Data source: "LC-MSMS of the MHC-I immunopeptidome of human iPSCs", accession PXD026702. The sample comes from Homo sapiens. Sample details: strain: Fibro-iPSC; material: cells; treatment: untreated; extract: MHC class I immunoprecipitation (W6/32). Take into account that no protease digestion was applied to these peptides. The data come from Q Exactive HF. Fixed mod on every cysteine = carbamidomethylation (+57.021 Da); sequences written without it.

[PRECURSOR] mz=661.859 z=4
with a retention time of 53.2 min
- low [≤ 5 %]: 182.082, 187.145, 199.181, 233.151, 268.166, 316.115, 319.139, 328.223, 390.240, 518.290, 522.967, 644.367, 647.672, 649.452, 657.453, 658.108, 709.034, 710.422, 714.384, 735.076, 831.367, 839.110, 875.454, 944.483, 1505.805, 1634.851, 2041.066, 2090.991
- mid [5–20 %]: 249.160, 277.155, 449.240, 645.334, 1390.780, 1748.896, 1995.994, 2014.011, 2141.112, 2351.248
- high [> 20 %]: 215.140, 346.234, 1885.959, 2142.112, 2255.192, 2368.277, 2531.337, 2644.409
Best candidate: IYLIKQHNEDILEYKRRNGLE [0.99]
Explained intensity: 76%
Cleavages seen: 11 of 20
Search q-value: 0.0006
Source protein: NADH dehydrogenase [ubiquinone] 1 subunit C1, mitochondrial (NDUFC1, O43677)
Position in protein: 56-76
Species: Homo sapiens
Observed mass: 2643.407 Da
Peak labels:
m/z 249.160: a2
m/z 277.155: b2
m/z 390.240: b3
m/z 518.290: y8 2+
m/z 1390.780: y11
m/z 1505.805: y12
m/z 1634.851: y13
m/z 1748.896: y14
m/z 1885.959: y15
m/z 1995.994: y16-H2O
m/z 2014.011: y16
m/z 2142.112: y17
m/z 2255.192: y18
m/z 2351.248: y19-NH3
m/z 2368.277: y19
m/z 2531.337: y20
m/z 2644.409: prec